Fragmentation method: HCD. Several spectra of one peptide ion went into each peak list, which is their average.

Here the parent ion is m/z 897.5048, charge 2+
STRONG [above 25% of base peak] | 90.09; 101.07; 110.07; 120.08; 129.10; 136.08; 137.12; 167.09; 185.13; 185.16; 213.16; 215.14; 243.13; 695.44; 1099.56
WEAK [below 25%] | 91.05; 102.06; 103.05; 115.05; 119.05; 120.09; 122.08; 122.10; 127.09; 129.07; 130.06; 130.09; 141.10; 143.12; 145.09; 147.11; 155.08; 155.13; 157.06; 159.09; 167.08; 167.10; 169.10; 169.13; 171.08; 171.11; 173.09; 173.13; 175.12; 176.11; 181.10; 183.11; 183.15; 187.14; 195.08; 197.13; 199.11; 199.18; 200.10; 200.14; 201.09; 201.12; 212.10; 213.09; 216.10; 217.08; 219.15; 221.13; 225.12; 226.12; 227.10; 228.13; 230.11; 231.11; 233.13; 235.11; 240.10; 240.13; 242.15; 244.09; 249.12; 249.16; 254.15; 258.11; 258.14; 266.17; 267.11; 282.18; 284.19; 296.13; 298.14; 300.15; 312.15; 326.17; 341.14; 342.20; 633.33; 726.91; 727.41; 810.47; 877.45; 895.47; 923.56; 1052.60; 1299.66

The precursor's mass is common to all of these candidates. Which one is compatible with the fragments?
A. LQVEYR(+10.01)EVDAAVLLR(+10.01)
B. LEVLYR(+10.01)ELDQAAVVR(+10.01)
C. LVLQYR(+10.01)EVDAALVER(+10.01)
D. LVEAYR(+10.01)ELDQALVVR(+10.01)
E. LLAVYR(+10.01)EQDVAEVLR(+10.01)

Best fit: D
Looking at matched b and y ions, we get 4 for A, 5 for B, 2 for C, 10 for D and 1 for E.

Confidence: 0.99
Interpreted peaks: {"101.07": "Q immonium", "102.06": "E immonium", "136.08": "Y immonium", "185.13": "y1", "185.16": "a2", "213.16": "b2", "284.19": "y2", "300.15": "VEA internal", "342.20": "b3", "695.44": "y6", "726.91": "y12++", "727.41": "y12++ iso1", "810.47": "y7", "923.56": "y8", "1052.60": "y9", "1099.56": "b9"}